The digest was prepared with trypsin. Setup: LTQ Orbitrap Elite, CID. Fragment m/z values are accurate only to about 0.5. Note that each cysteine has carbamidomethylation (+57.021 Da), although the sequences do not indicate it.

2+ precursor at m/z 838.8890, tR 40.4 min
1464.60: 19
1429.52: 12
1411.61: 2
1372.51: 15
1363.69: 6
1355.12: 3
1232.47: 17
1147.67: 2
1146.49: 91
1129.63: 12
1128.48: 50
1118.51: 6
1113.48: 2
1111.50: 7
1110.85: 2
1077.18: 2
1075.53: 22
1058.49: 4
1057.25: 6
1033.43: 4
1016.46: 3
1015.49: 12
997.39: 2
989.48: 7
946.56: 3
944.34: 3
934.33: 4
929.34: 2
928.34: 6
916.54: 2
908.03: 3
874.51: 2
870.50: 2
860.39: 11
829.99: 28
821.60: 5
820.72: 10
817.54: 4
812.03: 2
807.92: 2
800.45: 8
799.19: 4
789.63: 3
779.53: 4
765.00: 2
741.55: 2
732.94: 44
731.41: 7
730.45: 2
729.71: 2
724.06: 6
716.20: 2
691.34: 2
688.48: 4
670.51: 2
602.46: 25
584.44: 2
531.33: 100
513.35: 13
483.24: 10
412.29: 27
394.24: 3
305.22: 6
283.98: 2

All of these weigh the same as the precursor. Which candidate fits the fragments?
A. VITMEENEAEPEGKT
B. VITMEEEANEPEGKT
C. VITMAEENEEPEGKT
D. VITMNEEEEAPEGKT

VITMNEEEEAPEGKT (D).

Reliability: 99%
Peak identities: 305.22 (y3); 513.35 (y5-H2O); 531.33 (y5); 584.44 (y6-H2O); 602.46 (y6); 688.48 (b6); 731.41 (y7); 732.94 (y13^2+); 789.63 (y14^2+); 800.45 (b7-NH3); 817.54 (b7); 829.99 (precursor-H2O^2+); 860.39 (y8); 946.56 (b8); 989.48 (y9); 1075.53 (b9); 1128.48 (b10-H2O); 1129.63 (b10-H2O isotope); 1146.49 (b10); 1147.67 (b10 isotope); 1232.47 (y11); 1363.69 (y12); 1372.51 (b12); 1411.61 (b13-H2O); 1429.52 (b13); 1464.60 (y13)